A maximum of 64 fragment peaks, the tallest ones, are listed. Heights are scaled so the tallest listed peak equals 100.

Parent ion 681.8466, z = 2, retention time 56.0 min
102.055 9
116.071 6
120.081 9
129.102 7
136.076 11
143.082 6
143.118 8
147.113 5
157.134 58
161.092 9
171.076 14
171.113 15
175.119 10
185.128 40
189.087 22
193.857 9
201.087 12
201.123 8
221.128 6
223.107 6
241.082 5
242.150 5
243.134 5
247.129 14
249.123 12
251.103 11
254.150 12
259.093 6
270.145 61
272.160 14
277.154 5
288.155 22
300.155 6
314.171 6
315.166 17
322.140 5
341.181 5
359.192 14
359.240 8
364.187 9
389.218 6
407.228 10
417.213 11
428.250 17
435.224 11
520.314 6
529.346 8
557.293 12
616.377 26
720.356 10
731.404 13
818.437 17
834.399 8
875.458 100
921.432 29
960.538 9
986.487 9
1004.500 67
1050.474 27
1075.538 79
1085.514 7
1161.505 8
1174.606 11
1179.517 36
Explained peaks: 175.119: y(1)+ | 359.240: y(3)+ | 529.346: y(5)+ | 616.377: y(6)+ | 731.404: y(7)+ | 818.437: y(8)+ | 875.458: y(9)+ | 1004.500: y(10)+ | 1075.538: y(11)+ | 1174.606: y(12)+ | 189.087: b(2)+ | 288.155: b(3)+ | 359.192: b(4)+ | 986.487: y(10)-H2O+ | 171.076: b(2)-H2O+ | 270.145: b(3)-H2O+ | 341.181: b(4)-H2O+ | 161.092: a(2)+ | 143.118: internal VA-CO | 157.134: internal LA-CO | 171.113: internal VA | 185.128: internal LA | 201.087: internal AE | 201.123: internal TV | 242.150: internal GLA | 254.150: internal TVA-H2O | 272.160: internal TVA | 300.155: internal VAE | 102.055: immonium E
Sequence: STVAEGSDSGLALR
Chance of being right: 99%
Calculated monoisotopic mass: 1361.6787 Da
Explained intensity: 65%
Protein: Scavenger receptor cysteine-rich domain-containing protein DMBT1 (DMBT1, Q9UGM3)
Residues: 90-103
Protein's organism: Homo sapiens
Neutral mass: 1361.679 Da
Residues whose order the peaks leave open: S1-T2, G10-L11, A12-L13

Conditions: The sample analysed here came from Homo sapiens. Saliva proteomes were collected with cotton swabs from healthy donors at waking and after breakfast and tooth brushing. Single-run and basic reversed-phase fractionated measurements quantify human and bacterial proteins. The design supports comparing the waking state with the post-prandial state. Sample details: material: saliva; clinical group: healthy; fraction: 7. Fragmentation method: HCD.